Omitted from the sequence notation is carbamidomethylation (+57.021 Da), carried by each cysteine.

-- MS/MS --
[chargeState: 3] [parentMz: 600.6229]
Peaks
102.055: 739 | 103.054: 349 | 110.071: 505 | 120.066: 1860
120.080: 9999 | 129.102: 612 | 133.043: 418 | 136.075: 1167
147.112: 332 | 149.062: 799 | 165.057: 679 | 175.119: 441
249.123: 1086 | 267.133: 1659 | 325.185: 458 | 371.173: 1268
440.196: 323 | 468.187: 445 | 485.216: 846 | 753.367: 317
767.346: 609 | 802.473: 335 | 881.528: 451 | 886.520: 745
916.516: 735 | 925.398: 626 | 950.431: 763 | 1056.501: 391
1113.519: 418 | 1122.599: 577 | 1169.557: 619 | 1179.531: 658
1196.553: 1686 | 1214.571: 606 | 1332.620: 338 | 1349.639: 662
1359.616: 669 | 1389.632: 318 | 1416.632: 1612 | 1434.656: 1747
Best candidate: CPLNPHSHLGTYGVFT (very high, 99%)
PTMs: only the fixed ones | Theoretical neutral mass: 1798.8461 Da | Explained intensity: 73%
Assigned peaks: y1-H2O 102.055 | Imm-H 110.071 | y1 120.066 | Imm-F 120.080 | a1 133.043 | Imm-Y 136.075 | y2-H2O 249.123 | y2 267.133 | internal-PLN 325.185 | b3 371.173 | b4-NH3 468.187 | b4 485.216 | b8-H2O 925.398 | b9 1056.501 | b10 1113.519 | b11-H2O 1196.553 | b11 1214.571 | b12-H2O 1359.616 | b13-H2O 1416.632 | b13 1434.656

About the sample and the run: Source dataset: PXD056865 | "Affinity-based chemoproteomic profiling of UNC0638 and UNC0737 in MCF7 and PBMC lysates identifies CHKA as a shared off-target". The origin of the sample is Homo sapiens. Experimental condition: strain: peripheral blood mononuclear cells; material: whole cell lysate; extract: affinity pull-down on immobilised UNC0965 (biotinylated UNC0638). Digestion protease: trypsin. Measurements were performed with Q Exactive as the instrument. Peaks come from MaxQuant's processed lists, in which most multiply charged fragments are given as 1+.